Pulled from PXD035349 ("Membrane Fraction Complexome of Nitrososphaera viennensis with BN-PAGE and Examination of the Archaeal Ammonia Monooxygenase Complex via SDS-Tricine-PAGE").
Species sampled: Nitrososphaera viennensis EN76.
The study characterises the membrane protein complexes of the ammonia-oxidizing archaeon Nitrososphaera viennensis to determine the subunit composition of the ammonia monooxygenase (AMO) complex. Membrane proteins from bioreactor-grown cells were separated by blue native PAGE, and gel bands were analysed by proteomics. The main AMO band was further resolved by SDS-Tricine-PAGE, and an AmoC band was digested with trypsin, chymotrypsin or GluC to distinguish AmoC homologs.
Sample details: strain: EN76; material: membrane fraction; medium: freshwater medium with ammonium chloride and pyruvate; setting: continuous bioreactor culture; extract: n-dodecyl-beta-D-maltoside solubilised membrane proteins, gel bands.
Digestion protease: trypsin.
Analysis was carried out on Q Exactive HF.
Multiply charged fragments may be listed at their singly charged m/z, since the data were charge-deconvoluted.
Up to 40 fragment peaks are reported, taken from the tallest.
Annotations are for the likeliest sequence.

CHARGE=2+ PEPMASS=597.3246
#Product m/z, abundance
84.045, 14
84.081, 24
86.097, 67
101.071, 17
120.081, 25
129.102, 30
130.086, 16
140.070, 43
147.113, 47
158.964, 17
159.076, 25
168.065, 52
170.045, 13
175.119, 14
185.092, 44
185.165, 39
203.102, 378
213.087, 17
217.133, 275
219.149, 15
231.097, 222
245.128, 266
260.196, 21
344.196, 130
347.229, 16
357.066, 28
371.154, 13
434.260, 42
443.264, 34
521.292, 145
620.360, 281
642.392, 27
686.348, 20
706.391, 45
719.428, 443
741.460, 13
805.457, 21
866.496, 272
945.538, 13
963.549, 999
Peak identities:
963.549 y9
719.428 y7
203.102 a2
620.360 y6
217.133 PF-CO internal
866.496 y8
245.128 PF internal
231.097 b2
521.292 y5
344.196 PFV internal
86.097 imm. L/I
147.113 y1
434.260 y4
443.264 PFVV internal
129.102 y1-H2O
120.081 imm. F
84.081 imm. K-NH3
260.196 y2
213.087 b2-H2O
130.086 y1-NH3
347.229 y3
84.045 imm. E-H2O
945.538 y9-H2O
Best candidate: TEPFVVSSSLK 0.99
Modifications: none; Elemental formula: C54H88N12O18; Calculated monoisotopic mass: 1192.6340 Da; Cleavages seen: 9 of 10; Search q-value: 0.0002; Organism: Nitrososphaera viennensis